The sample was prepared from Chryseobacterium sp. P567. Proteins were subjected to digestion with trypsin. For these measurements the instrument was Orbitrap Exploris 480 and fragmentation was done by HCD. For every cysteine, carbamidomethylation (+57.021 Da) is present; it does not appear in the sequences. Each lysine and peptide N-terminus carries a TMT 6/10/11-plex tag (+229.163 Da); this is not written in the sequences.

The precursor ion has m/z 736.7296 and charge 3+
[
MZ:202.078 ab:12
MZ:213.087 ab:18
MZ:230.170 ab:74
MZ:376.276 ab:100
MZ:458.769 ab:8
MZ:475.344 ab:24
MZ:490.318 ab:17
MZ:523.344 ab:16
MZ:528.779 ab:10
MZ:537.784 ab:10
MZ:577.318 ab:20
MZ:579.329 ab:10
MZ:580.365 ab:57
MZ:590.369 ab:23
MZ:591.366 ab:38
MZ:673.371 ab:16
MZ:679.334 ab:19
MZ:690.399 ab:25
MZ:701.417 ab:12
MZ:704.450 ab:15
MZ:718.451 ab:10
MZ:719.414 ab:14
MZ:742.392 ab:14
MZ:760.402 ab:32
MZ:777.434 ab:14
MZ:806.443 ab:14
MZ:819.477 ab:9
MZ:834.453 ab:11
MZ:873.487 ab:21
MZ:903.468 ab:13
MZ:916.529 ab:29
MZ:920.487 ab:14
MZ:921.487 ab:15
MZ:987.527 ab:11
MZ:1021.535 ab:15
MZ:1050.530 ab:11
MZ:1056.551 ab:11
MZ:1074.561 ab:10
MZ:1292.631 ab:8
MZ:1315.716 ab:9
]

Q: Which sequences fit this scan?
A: EFALSGSEQNPDITNK
Estimated confidence: fairly confident, 90%

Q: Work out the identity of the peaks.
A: internal-PD 213.09, intact tag 230.17, y1 376.28, y6++ 458.77, y2 490.32, b3 577.32, y3 591.37, b4 690.40, y4 704.45, b5 777.43, y5 819.48, b6 834.45, b7-H2O 903.47, y6 916.53, b7 921.49, b8 1050.53, b10 1292.63

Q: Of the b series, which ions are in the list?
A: b3, b4, b5, b6, b7, b8 and b10.

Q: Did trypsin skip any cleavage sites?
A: The peptide contains none.